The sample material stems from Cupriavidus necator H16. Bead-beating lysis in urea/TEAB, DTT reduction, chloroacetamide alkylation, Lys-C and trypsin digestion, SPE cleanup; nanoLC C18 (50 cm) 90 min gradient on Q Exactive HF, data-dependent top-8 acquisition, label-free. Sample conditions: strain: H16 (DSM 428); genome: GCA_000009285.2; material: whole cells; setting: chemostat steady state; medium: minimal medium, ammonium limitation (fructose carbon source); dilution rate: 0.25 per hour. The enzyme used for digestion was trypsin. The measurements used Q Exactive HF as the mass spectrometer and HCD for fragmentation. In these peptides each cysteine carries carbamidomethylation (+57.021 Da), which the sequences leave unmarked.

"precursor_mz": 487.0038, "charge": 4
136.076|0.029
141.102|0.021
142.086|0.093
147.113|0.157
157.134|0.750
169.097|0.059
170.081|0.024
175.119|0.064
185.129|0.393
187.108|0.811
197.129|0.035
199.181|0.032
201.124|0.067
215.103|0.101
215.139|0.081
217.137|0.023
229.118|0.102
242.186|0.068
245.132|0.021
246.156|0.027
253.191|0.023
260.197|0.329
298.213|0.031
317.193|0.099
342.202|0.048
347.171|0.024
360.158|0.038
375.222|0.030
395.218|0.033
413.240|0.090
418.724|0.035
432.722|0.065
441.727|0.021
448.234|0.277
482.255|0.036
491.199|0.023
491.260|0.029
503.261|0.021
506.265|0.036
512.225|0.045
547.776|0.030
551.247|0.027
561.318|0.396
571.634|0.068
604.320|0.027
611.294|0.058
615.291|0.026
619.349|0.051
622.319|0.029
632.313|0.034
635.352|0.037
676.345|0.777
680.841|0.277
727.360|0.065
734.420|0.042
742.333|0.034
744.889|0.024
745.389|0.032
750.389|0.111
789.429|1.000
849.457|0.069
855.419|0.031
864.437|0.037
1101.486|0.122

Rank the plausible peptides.
DVELKPGGYHVMLMDLK
ID confidence: secure, 99%

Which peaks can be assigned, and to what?
a2 187.108 | y2 260.197 | y12(2+) 680.841 | y1 147.113 | y6 750.389 | b2 215.103 | y7 849.457 | y2-H2O 242.186 | internal-PGGYHV 611.294 | y5 619.349 | internal-VEL 342.202 | internal-PGGYH 512.225 | internal-LMD 360.158 | y4 506.265 | y11(2+) 632.313 | y13(2+) 13C 745.389 | y3 375.222 | imm Y 136.076 | y13(2+) 744.889 | internal-MLMD 491.199
Another precursor seems to contribute: AIIDIMAAR, charge 2, m/z 487.28; its peaks: y1 175.119 | b2 185.129 | y2 246.156 | b3 298.213 | y3 317.193 | b4 413.240 | y4 448.234 | y5 561.318 | y6 676.345 | y7 789.429